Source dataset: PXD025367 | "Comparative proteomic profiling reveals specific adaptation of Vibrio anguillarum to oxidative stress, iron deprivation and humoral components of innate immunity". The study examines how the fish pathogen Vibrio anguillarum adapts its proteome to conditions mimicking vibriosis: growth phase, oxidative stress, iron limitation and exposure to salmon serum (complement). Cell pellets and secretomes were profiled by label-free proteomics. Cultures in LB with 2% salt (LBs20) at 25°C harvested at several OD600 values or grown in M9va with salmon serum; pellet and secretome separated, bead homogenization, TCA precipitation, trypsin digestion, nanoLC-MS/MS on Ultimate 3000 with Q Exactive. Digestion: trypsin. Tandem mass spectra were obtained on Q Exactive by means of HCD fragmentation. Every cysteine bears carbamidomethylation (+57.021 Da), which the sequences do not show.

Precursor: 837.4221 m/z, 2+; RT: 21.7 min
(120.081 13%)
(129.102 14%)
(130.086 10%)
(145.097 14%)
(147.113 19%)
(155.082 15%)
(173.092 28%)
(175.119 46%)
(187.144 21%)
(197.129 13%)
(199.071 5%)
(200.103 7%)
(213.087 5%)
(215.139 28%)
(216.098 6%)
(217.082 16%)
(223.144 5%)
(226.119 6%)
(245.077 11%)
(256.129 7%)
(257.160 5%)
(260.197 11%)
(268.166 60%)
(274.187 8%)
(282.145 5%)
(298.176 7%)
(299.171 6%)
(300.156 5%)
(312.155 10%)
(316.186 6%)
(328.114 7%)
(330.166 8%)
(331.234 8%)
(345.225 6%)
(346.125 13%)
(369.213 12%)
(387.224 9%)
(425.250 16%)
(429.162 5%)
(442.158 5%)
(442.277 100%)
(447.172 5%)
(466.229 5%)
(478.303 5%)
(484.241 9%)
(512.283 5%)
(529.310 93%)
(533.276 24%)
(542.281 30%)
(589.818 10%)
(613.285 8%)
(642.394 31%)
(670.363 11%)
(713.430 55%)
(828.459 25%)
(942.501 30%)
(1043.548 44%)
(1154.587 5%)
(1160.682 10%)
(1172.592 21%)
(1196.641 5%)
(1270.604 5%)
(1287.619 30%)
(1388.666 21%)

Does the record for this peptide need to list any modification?
The answer is no.

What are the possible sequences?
{"ATLTDETNDALSPAVR": "99%"}

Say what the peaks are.
175.119 = y1, 274.187 = y2, 345.225 = y3, 442.277 = y4, 529.310 = y5, 642.394 = y6, 713.430 = y7, 828.459 = y8, 942.501 = y9, 1043.548 = y10, 1172.592 = y11, 1287.619 = y12, 1388.666 = y13, 173.092 = b2, 387.224 = b4, 257.160 = y2-NH3, 425.250 = y4-NH3, 512.283 = y5-NH3, 1154.587 = y11-H2O, 155.082 = b2-H2O, 268.166 = b3-H2O, 369.213 = b4-H2O, 484.241 = b5-H2O, 613.285 = b6-H2O, 145.097 = a2, 187.144 = int(TL-CO), 197.129 = int(TL-H2O), 199.071 = int(TD-H2O), 215.139 = int(TL), 216.098 = int(TN), 217.082 = int(TD), 245.077 = int(DE), 256.129 = int(SPA), 298.176 = int(LSP), 300.156 = int(DAL), 312.155 = int(LTD-H2O), 316.186 = int(TLT), 328.114 = int(TDE-H2O), 330.166 = int(LTD), 346.125 = int(TDE), 447.172 = int(TDET)

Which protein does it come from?
Dihydrolipoyllysine-residue succinyltransferase component of 2-oxoglutarate dehydrogenase complex (odhB, A0ABR9Z1H7), residues 103 to 118.

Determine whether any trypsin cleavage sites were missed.
No site was missed.

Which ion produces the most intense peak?
m/z 442.277 is identified as y4, representing the last 4 residues (PAVR), charge 1+.

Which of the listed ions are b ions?
b2 and b4.